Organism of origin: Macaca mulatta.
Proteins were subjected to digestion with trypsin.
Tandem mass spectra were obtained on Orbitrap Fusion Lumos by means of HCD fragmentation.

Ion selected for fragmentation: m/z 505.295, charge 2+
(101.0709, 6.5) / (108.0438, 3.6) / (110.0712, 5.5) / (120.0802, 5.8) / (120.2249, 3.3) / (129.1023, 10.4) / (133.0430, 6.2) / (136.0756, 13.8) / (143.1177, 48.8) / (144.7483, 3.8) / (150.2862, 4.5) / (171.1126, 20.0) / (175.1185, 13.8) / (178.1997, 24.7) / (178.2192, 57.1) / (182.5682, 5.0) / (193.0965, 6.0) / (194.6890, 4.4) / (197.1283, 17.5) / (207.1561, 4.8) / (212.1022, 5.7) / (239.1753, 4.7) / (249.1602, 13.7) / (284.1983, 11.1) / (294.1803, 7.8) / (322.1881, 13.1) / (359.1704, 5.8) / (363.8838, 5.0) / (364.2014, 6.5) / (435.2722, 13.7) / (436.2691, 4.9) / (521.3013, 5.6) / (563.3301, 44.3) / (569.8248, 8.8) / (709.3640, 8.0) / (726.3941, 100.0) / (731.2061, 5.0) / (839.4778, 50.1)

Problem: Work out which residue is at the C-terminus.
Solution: Arginine, R.

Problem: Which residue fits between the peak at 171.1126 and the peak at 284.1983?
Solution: Measured gap 113.0857 versus residue mass 113.0841: a match to leucine or isoleucine (L/I).

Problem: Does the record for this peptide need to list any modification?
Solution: No reportable modification.

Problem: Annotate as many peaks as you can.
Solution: 175.1185 y1 +R; 322.1881 y2 +F; 435.2722 y3 +L; 563.3301 y4 +Q; 726.3941 y5 +Y; 839.4778 y6 +L; 171.1126 b2 +GL; 284.1983 b3 +L; 709.3640 y5-NH3; 143.1177 a2; 101.0709 imm. Q; 120.0802 imm. F; 136.0756 imm. Y

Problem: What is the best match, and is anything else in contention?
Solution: GLLYQLFR
Match probability: 99%